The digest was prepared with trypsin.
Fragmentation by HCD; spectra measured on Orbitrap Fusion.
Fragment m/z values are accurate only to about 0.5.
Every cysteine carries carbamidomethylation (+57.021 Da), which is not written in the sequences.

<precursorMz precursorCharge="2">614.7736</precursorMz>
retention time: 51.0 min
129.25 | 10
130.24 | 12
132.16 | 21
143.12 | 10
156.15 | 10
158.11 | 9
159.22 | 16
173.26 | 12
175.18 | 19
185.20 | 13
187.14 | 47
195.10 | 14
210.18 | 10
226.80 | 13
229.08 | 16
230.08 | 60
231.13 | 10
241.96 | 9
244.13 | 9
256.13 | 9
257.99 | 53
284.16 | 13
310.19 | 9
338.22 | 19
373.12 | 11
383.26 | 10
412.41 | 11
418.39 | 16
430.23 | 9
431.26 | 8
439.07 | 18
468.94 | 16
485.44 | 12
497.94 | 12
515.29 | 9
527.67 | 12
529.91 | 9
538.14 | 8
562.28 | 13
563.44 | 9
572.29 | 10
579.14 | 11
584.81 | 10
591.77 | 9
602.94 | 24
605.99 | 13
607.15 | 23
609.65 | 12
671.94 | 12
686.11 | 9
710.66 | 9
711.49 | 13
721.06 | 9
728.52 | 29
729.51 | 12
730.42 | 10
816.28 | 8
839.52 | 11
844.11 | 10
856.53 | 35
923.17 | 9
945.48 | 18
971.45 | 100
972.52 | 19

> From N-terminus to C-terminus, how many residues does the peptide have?
9 residues.

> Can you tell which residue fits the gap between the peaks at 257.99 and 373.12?
The gap is 115.13, which matches aspartate (D), residue mass 115.03.

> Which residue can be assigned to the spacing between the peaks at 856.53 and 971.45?
The distance between the peaks is 114.92, which fits the residue mass of aspartate (D), 115.03.

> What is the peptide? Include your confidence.
1. AWDQNFEYR	99%

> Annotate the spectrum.
* 158.11 = y1-NH3
* 159.22 = imm. W
* 175.18 = y1
* 230.08 = a2
* 257.99 = b2
* 338.22 = y2
* 373.12 = b3
* 605.99 = prec-H2O++
* 728.52 = y5
* 729.51 = y5 M+1
* 856.53 = y6
* 971.45 = y7
* 972.52 = y7 M+1

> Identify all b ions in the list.
b2 and b3.

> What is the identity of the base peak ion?
At m/z 971.45: y7, corresponding to the last 7 residues (DQNFEYR), charge 1+.